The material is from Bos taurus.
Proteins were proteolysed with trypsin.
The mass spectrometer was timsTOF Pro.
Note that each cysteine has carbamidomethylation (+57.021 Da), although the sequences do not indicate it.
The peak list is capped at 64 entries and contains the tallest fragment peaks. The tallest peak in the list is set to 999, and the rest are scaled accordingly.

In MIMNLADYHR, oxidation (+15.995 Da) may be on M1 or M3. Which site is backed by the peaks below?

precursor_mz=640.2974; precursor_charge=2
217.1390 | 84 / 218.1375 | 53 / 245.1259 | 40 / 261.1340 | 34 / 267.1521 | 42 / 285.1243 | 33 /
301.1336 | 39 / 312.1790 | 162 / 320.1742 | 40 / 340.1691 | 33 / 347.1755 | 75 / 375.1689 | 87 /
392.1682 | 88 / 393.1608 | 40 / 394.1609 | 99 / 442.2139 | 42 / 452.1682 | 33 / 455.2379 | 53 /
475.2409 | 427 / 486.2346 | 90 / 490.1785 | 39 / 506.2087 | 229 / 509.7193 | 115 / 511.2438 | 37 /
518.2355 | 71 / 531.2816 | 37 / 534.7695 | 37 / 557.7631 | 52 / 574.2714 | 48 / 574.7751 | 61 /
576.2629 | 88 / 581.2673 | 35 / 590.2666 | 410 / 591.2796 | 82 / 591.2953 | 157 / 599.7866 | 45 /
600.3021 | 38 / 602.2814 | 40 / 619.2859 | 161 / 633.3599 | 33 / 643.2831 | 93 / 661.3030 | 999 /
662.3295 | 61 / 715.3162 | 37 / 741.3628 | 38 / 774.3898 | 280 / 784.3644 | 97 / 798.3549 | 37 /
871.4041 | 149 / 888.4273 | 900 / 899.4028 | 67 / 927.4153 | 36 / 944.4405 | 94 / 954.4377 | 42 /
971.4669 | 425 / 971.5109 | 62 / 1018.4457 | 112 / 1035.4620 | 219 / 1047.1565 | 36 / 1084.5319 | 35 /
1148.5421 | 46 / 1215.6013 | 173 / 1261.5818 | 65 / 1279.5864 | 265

Judged by y8^2 at 518.2355, y9^2 at 574.7751 and y8 at 1035.4620, the fit is to M3 and not to M1. The peptide is MIM[Oxidation]NLADYHR; the site is M3.

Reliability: 0.99
Interpreted peaks: 312.1790 [y2], 475.2409 [y3], 590.2666 [y4], 661.3030 [y5], 774.3898 [y6], 888.4273 [y7], 1035.4620 [y8], 518.2355 [y8^2], 1148.5421 [y9], 574.7751 [y9^2], 392.1682 [b3], 506.2087 [b4], 619.2859 [b5], 643.2831 [y5-18], 871.4041 [y7-17], 971.4669 [y8-64], 1018.4457 [y8-17], 486.2346 [y8-64^2], 509.7193 [y8-17^2], 442.2139 [b4-64], 741.3628 [b7-64], 217.1390 [a2], 591.2953 [a5], 1279.5864 [precursor], 375.1689 [internal IM[Oxidation]N]